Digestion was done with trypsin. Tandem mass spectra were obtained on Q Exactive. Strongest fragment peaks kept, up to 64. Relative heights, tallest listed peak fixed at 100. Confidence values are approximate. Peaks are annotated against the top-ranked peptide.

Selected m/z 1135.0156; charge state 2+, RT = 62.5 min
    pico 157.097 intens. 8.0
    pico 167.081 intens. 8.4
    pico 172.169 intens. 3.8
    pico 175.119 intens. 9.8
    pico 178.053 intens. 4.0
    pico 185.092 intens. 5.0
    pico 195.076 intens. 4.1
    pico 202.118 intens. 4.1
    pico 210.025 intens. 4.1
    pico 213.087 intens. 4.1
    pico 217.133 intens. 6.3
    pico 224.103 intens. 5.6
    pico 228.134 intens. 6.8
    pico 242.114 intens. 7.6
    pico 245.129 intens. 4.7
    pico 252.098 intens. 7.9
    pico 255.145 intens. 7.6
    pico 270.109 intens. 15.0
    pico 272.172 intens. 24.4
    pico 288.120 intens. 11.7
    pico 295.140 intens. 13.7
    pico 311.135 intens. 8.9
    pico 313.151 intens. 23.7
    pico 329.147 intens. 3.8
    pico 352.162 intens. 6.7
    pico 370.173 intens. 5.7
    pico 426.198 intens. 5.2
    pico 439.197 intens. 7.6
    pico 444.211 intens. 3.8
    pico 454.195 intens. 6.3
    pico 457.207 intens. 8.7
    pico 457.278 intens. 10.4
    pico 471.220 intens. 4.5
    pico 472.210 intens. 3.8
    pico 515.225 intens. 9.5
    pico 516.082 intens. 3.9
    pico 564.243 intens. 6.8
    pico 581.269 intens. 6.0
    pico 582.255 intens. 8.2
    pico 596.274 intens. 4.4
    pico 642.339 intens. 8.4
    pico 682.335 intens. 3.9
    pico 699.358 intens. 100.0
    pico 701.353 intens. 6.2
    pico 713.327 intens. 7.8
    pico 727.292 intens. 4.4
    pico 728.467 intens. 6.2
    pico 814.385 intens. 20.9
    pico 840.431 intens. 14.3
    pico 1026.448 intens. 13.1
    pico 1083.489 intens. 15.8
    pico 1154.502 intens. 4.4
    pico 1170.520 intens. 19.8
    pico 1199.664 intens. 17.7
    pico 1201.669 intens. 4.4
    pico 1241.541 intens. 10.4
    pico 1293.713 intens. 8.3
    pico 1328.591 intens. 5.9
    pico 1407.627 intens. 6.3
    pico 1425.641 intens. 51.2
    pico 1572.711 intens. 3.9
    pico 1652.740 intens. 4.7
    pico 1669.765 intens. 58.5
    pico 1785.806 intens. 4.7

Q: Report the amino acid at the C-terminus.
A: R = arginine.

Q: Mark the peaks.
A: y6 699.36 | y16 1669.77 | y14 1425.64 | y2 272.17 | int PSQ 313.15 | y7 814.39 | y11 1170.52 | y10 1083.49 | b3-18 270.11 | int PSQ-18 295.14 | b3 288.12 | y1 175.12 | int PS-18 167.08 | y5 642.34 | b6-18 582.26 | int PS-28 157.10 | y14^2+ 713.33 | int SGP 242.11 | y2-17 255.15 | b5-18 454.20 | y14-18 1407.63 | int PF-28 217.13 | y13 1328.59 | int GPSQ 370.17 | int SGP-18 224.10 | int PS 185.09 | y16-17 1652.74 | int PF 245.13 | b2-18 213.09 | y15 1572.71 | y6-17 682.34 | a5 444.21 | b5 472.21 | int SGPS 329.15

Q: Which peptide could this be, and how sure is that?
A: (ac)-TSGPSQPFPSASGPDDGPSWPR
Confidence: firm, 99%
Other candidates: none found

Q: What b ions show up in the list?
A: b3 and b5.

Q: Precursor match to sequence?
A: With a calculated m/z of 1135.0114, the error comes to +3.7 ppm.